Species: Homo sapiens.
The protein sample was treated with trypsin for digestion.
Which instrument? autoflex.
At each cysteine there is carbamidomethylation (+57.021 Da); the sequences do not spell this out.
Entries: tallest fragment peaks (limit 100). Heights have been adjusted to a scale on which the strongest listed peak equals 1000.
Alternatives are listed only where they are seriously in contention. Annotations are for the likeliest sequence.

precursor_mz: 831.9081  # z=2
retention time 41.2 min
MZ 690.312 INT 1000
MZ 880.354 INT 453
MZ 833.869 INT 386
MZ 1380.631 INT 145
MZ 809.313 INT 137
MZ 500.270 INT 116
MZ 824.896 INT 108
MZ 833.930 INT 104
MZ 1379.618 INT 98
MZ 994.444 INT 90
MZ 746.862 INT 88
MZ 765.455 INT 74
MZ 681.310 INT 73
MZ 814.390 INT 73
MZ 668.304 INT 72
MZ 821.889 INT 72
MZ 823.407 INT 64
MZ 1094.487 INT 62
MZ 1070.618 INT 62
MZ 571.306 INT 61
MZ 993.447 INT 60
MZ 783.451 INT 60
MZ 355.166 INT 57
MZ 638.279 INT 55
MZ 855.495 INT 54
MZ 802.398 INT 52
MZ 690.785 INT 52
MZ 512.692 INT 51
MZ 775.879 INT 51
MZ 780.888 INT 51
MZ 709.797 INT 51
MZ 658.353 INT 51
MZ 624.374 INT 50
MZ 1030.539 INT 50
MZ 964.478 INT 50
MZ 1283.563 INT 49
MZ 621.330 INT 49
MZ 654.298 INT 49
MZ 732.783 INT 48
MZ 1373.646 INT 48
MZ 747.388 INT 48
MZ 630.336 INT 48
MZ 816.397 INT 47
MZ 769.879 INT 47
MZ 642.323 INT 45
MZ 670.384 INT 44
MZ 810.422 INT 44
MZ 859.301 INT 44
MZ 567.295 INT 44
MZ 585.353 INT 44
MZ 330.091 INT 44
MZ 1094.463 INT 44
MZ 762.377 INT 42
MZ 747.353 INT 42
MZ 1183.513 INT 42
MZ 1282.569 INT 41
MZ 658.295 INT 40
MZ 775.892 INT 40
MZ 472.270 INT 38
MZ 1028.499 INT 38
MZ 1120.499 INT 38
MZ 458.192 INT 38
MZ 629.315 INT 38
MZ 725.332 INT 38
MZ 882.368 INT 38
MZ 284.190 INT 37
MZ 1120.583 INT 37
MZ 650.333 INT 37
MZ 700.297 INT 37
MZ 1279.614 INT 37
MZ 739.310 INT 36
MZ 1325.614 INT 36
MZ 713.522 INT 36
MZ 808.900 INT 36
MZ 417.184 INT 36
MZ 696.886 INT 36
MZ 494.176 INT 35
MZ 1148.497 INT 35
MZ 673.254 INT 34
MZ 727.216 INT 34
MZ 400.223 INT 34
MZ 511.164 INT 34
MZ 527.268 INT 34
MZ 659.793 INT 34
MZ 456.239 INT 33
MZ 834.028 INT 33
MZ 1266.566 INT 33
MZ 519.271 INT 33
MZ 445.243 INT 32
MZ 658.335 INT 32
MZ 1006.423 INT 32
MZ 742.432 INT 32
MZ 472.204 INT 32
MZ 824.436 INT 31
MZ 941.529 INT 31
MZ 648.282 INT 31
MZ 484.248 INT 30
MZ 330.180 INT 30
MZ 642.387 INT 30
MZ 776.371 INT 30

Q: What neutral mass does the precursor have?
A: 1661.802 Da, the result of (m/z minus 1.00728) times 2.

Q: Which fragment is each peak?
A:
809.313	y7
880.354	y8 +A
993.447	y9 +I
1094.487	y10 +T
1282.569	y12 +TS
1379.618	y13 +P
690.312	y13++
746.862	y14++ +L
670.384	b7
783.451	b8 +I
941.529	b10 +AS
458.192	y4-NH3
681.310	y13-H2O++
765.455	b8-H2O
823.407	prec-NH3++
500.270	internal PTSTI
571.306	internal PTSTIA
1283.563	y12 iso1
1380.631	y13 iso1

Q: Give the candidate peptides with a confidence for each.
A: IGLPTSTIASCSQDGR
Reliability: 99%

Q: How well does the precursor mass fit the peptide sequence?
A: The expected m/z is 831.9094, making the error -1.6 ppm.

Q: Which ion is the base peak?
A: The ion y13++ gives the peak at m/z 690.312; it corresponds to the last 13 residues (PTSTIASCSQDGR), charge 2+.

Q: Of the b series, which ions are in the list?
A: b7, b8 and b10.